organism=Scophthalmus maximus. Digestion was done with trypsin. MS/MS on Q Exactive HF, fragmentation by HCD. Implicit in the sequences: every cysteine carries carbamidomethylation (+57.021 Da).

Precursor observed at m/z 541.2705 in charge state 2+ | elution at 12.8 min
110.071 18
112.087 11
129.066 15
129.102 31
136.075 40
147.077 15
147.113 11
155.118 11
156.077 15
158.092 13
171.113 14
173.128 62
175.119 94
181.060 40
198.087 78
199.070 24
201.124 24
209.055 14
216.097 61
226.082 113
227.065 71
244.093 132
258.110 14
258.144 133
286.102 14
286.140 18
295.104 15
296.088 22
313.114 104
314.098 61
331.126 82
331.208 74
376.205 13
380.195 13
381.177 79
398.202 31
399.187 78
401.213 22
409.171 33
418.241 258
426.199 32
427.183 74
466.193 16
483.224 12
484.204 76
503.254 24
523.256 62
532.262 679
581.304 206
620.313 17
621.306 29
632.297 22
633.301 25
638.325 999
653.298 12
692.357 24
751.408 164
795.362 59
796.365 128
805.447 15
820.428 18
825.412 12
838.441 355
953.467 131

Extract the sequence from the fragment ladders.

Neutral precursor mass: 1080.526 Da, from m/z 541.2705 at charge 2+.

The y ions, taken from the C-terminus, build up from water plus a proton (19.018):
y1 175.119: +156.101 = R
y(n) 331.208: +156.089 = perhaps R, or G + V (order unknown)
y(n) 418.241: +87.033 = S
y(n) 581.304: +163.063 = Y
y(n) 638.325: +57.021 = G
y(n) 751.408: +113.083 = L/I
y(n) 838.441: +87.033 = S
y(n) 953.467: +115.026 = D
Step from the final y ion to the whole peptide (MH+): 128.07 = Q

b series from the N-terminal end, starting value H+ (1.007):
b2 244.093: +243.086 = perhaps D + Q, or E + N, or G + W (order unknown)
b3 331.126: +87.033 = S

Reading, N- to C-terminus: QDSLGYS<gap 156.089>R (unresolved stretches are given as masses). Each L may be isoleucine.

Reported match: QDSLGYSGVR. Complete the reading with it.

156.089 Da is GV, whose residues add up to 156.090.
Calculated mass 1080.520 Da; observed 1080.526 Da.

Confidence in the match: 0.90
Peak annotations: immonium R-NH3 (112.087), immonium Y (136.075), y1-NH3 (158.092), int. LG (171.113), int. SL-CO (173.128), y1 (175.119), int. SL (201.124), a2 (216.097), b2-H2O (226.082), b2-NH3 (227.065), b2 (244.093), int. SLG (258.144), b3-H2O (313.114), b3-NH3 (314.098), b3 (331.126), y3 (331.208), y7^2+ (376.205), y4-NH3 (401.213), y4 (418.241), b4-H2O (426.199), b4-NH3 (427.183), b5-H2O (483.224), b5-NH3 (484.204), p-H2O^2+ (532.262), y5 (581.304), y6-H2O (620.313), y6 (638.325), y7 (751.408), y8-H2O (820.428), y8 (838.441), y9 (953.467)